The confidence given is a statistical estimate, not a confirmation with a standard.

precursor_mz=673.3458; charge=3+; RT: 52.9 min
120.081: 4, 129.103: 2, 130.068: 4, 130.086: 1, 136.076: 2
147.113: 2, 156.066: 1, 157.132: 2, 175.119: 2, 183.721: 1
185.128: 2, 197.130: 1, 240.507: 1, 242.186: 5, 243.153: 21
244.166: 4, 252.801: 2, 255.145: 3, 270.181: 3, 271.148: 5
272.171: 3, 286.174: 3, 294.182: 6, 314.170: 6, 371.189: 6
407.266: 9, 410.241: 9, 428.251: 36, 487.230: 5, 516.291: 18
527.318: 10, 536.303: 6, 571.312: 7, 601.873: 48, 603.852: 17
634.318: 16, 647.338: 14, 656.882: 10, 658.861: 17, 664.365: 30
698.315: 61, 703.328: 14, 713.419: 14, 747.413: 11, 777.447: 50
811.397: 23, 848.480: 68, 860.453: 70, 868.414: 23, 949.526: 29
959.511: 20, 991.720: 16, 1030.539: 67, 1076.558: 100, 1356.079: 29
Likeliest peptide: KM[Oxidation]SSTFIGNSTAIQELFK
Probability: 99%
Runners-up: none close
PTMs: oxidation on M2; Theoretical neutral mass: 2017.0190 Da; Error: -1.7 ppm; Intensity explained: 37%; Protein match: Tubulin beta-3 chain (TUBB3, Q2T9S0); Protein's organism: Bos taurus; Observed mass: 2017.016 Da; Specificity: one end was not made by the enzyme; Stretches of unproven order: K1-F6, N9-S10
Interpreted peaks: y1+ (147.113), y2+ (294.182), y3+ (407.266), y4+ (536.303), y5+ (664.365), y6+ (777.447), y7+ (848.480), y8+ (949.526), b6+ (698.315), b7+ (811.397), b8+ (868.414), y1-H2O+ (129.103), y1-NH3+ (130.086), y5-NH3+ (647.338), b6-CH4SO+ (634.318), internal TAI (286.174), internal IQE (371.189), imm(F) (120.081)

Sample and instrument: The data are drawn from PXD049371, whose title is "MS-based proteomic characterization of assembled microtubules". Taxonomy: Bos taurus. The digest was prepared with trypsin. For these measurements the instrument was Q Exactive HF.